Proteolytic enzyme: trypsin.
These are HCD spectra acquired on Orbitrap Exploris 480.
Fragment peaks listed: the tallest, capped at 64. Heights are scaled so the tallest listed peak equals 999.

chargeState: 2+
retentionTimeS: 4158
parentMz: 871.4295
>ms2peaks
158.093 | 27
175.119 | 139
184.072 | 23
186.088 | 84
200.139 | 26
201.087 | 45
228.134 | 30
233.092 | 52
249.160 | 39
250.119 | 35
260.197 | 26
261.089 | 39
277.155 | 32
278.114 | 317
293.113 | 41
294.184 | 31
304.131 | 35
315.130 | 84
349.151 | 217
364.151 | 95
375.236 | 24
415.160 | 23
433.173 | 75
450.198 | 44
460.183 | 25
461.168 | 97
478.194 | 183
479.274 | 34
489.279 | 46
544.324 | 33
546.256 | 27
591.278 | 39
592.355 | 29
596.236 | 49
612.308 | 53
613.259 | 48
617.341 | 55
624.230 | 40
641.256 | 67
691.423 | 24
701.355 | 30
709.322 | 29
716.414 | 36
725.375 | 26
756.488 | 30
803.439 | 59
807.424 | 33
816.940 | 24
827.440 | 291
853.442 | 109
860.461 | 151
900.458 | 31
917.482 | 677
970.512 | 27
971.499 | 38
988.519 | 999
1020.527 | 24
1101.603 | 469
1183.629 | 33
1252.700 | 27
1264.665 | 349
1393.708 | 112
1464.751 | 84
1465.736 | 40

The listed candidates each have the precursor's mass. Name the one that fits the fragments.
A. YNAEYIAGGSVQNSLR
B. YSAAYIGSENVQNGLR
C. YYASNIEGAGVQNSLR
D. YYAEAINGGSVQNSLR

Option A.

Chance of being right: 99%
Matched peaks: 158.09 [y1-NH3] | 175.12 [y1] | 186.09 [int NA] | 200.14 [int VQ-CO] | 201.09 [int AE] | 228.13 [int VQ] | 249.16 [int YI-CO] | 250.12 [a2] | 261.09 [b2-NH3] | 277.16 [int YI] | 278.11 [b2] | 293.11 [int EY] | 315.13 [int NAE] | 349.15 [b3] | 364.15 [int AEY] | 375.24 [y3] | 450.20 [a4] | 460.18 [b4-H2O] | 461.17 [b4-NH3] | 478.19 [b4] | 489.28 [y4] | 613.26 [a5] | 617.34 [y5] | 624.23 [b5-NH3] | 641.26 [b5] | 803.44 [y7] | 860.46 [y8] | 900.46 [y9-NH3] | 917.48 [y9] | 970.51 [y10-H2O] | 971.50 [y10-NH3] | 988.52 [y10] | 1101.60 [y11] | 1264.67 [y12] | 1393.71 [y13] | 1464.75 [y14]